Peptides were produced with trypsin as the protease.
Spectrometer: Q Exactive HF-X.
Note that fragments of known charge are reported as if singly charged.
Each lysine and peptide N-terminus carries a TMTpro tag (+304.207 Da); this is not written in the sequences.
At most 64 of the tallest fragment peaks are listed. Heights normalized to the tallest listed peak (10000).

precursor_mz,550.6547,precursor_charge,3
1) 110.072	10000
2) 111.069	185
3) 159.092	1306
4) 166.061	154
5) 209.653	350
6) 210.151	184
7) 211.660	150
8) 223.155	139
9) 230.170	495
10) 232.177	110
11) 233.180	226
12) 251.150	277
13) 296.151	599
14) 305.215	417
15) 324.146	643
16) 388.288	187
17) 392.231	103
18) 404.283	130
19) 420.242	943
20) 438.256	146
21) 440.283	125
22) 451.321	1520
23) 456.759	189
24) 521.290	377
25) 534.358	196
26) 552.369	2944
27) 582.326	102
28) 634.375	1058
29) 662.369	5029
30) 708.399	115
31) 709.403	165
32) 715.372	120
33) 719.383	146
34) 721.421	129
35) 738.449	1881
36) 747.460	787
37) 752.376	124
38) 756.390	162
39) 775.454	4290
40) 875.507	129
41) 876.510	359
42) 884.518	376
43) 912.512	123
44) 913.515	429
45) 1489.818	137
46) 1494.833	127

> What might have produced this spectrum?
DELLHWTK 99%

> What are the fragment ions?
110.072 is imm(H); 159.092 is imm(W); 223.155 is LH-CO internal; 251.150 is LH internal; 296.151 is HW-CO internal; 305.215 is whole tag; 324.146 is HW internal; 420.242 is b(1); 438.256 is y(4)²⁺; 451.321 is y(1); 456.759 is b(5)²⁺; 521.290 is a(2); 534.358 is y(2)-H2O; 552.369 is y(2); 634.375 is a(3); 662.369 is b(3); 721.421 is y(3)-NH3; 738.449 is y(3); 747.460 is a(4); 775.454 is b(4); 875.507 is y(4); 884.518 is a(5); 912.512 is b(5)

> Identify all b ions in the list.
b1, b3, b4 and b5.

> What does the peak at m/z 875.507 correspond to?
m/z 875.507 is labelled y(4), which refers to the last 4 residues (HWTK), charge 1+.